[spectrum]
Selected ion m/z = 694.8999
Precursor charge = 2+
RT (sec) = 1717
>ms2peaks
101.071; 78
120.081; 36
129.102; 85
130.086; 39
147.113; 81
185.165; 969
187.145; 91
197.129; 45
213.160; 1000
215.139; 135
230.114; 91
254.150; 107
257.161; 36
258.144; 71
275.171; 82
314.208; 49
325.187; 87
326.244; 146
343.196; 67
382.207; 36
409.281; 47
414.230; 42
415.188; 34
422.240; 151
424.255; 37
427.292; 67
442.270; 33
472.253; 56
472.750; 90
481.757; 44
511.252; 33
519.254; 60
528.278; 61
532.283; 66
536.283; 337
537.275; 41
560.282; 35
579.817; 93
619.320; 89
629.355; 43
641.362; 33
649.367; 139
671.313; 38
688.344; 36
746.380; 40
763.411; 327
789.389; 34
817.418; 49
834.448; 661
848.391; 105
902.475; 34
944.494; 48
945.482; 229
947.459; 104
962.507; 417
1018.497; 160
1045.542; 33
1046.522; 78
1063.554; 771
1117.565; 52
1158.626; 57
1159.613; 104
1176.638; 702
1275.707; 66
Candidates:
#1 IVLTQANINFQK [99%]
Modified residues: none
Molecular formula: C63H105N17O18
Error: +2.1 ppm
Bonds covered: 11 of 11
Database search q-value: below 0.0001
Protein's organism: Cellulophaga lytica
Measured neutral mass: 1387.785 Da
Stretches of unproven order: none
Peak identities: [(213.160, "b2"), (185.165, "a2"), (1063.554, "y9"), (1176.638, "y10"), (834.448, "y7"), (962.507, "y8"), (536.283, "y4"), (763.411, "y6"), (945.482, "y8-NH3"), (422.240, "y3"), (326.244, "b3"), (649.367, "y5"), (215.139, "int. LT"), (1159.613, "y10-NH3"), (579.817, "y10-H2O++"), (230.114, "int. TQ"), (187.145, "int. LT-CO"), (325.187, "int. LTQ-H2O"), (129.102, "y1-H2O"), (275.171, "y2"), (147.113, "y1"), (101.071, "imm. Q"), (1046.522, "y9-NH3"), (258.144, "y2-NH3"), (343.196, "int. LTQ"), (427.292, "b4"), (532.283, "y9++"), (1275.707, "y11"), (519.254, "y4-NH3"), (1158.626, "y10-H2O"), (817.418, "y7-NH3"), (314.208, "int. VLT"), (409.281, "b4-H2O"), (197.129, "int. LT-H2O"), (481.757, "y8++"), (629.355, "y11-H2O++"), (746.380, "y6-NH3"), (130.086, "y1-NH3"), (120.081, "imm. F"), (257.161, "y2-H2O"), (382.207, "y6++"), (442.270, "int. VLTQ"), (1045.542, "y9-H2O")]

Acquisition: Species in the dataset: Cellulophaga lytica and Pseudosulfitobacter pseudonitzschiae. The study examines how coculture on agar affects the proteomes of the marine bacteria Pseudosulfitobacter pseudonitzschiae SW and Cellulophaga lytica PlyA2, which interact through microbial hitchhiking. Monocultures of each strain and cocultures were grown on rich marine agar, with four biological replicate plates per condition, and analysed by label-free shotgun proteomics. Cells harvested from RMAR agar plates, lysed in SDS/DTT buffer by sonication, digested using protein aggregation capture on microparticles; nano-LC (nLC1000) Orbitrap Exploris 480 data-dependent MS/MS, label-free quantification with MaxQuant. Sample details: material: cells from agar colonies; medium: RMAR agar (1.2% agar). Digestion was done with trypsin. Mass spectrometer Orbitrap Exploris 480, fragmentation HCD.